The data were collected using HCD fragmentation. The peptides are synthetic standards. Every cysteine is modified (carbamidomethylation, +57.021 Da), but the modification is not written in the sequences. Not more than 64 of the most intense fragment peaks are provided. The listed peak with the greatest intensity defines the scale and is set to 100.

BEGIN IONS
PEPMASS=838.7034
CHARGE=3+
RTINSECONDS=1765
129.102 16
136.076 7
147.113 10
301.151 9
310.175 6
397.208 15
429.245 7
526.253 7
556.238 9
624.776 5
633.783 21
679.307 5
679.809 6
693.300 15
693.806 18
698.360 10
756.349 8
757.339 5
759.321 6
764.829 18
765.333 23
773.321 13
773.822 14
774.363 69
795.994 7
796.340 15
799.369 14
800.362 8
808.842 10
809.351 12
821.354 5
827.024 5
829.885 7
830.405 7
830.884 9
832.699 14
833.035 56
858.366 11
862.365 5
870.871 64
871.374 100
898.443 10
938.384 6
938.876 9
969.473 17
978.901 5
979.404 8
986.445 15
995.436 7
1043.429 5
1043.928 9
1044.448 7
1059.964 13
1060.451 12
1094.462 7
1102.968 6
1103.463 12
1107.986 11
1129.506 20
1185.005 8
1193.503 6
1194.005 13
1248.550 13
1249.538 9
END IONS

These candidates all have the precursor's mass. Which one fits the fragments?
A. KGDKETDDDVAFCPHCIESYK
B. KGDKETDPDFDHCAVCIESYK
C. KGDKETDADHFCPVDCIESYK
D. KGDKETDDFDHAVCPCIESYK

B, peptide KGDKETDPDFDHCAVCIESYK.

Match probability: 99%
Labelled peaks:
m/z 147.11: y1 +K
m/z 310.18: y2 +Y
m/z 397.21: y3 +S
m/z 526.25: y4 +E
m/z 799.37: y6 +CI
m/z 898.44: y7 +V
m/z 969.47: y8 +A
m/z 1129.51: y9 +C
m/z 633.78: y10^2 +H
m/z 764.83: y12^2 +FD
m/z 870.87: y14^2 +PD
m/z 978.90: y16^2 +TD
m/z 1043.43: y17^2 +E
m/z 1193.50: y20^2 +GDK
m/z 301.15: b3 +KGD
m/z 429.25: b4 +K
m/z 774.36: b7 +ETD
m/z 986.45: b9 +PD
m/z 1248.55: b11 +FD
m/z 624.78: b11^2
m/z 693.30: b12^2 +H
m/z 773.32: b13^2 +C
m/z 808.84: b14^2 +A
m/z 858.37: b15^2 +V
m/z 938.38: b16^2 +C
m/z 1102.97: b19^2 +IES
m/z 129.10: y1-H2O
m/z 1249.54: y10-NH3
m/z 862.37: y14-NH3^2
m/z 1185.01: y20-NH3^2
m/z 756.35: b7-H2O
m/z 757.34: b7-NH3
m/z 1094.46: b19-NH3^2
m/z 832.70: parent-H2O^3
m/z 833.04: parent-NH3^3
m/z 136.08: immonium Y
m/z 693.81: b12^2+i
m/z 765.33: y12^2+i
m/z 773.82: b13^2+i
m/z 871.37: y14^2+i
m/z 979.40: y16^2+i
m/z 1043.93: y17^2+i
m/z 1103.46: b19^2+i
m/z 1194.01: y20^2+i